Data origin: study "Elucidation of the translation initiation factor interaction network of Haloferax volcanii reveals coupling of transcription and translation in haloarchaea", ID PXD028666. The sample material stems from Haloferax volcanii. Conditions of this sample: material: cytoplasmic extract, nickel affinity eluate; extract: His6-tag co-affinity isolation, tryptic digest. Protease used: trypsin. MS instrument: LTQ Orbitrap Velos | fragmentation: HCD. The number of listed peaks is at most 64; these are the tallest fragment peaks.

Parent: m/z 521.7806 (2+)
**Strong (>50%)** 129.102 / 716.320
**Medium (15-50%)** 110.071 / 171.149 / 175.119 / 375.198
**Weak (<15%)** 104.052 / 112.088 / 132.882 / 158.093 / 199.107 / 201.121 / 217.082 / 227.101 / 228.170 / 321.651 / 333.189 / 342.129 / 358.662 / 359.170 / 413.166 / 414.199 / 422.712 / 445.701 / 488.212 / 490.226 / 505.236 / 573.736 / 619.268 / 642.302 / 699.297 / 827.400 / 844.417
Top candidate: VVKPEDAER [near certain, 99%]
Molecular formula: C44H75N13O16
Backbone bonds with an ion: 6 of 8
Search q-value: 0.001
Protein: Putative nickel insertion protein (larC, A0A8T5C467)
Protein positions: 391-399
Taxon: Haloferax volcanii
Residues the ladder does not order: A7-E8
Annotation:
112.088  immonium R-NH3
158.093  y_1-NH3
171.149  a_2
175.119  y_1
199.107  PE-CO internal
227.101  PE internal
228.170  VK internal
342.129  PED internal
358.662  y_6++
375.198  y_3
413.166  PEDA internal
414.199  y_7-NH3++
422.712  y_7++
490.226  y_4
619.268  y_5
699.297  y_6-NH3
716.320  y_6
844.417  y_7